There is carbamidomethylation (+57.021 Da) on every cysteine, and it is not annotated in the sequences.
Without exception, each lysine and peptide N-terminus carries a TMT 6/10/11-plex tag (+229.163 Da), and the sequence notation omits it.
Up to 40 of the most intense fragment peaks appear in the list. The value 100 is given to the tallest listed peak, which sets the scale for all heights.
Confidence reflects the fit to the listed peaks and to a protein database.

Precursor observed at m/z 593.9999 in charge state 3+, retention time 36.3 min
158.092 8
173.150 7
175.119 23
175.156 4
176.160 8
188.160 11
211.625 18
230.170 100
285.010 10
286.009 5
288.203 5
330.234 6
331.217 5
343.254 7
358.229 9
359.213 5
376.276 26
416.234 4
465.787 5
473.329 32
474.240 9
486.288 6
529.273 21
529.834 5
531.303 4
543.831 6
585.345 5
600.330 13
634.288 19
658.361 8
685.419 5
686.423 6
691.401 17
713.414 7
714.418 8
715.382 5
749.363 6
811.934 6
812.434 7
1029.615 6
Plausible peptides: {"EDSGNKPMSK": "90%"}
PTMs: only the fixed ones
Molecular formula: C67[13C]12H133N16[15N]3O24S
Theoretical neutral mass: 1778.9805 Da
Cleavages seen: 4 of 9
Observed mass: 1778.978 Da
Stretches of unproven order: S3-K6, P7-S9
Fragment matches: 230.170 is cleaved tag | 376.276 is y1 | 691.401 is y4 | 474.240 is b2 | 331.217 is a1 | 359.213 is b1

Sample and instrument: The sample under study is from Mus musculus. Mice were colonized from birth with the minimal microbiota Oligo-MM with or without Extibacter muris and fed a low-fat or high-fat diet for eight weeks. Liver proteomes were measured by TMT-labelled untargeted proteomics to assess the effect of E. muris colonization. Conditions of this sample: material: liver. The digesting enzyme was trypsin. These spectra were measured on Q Exactive HF.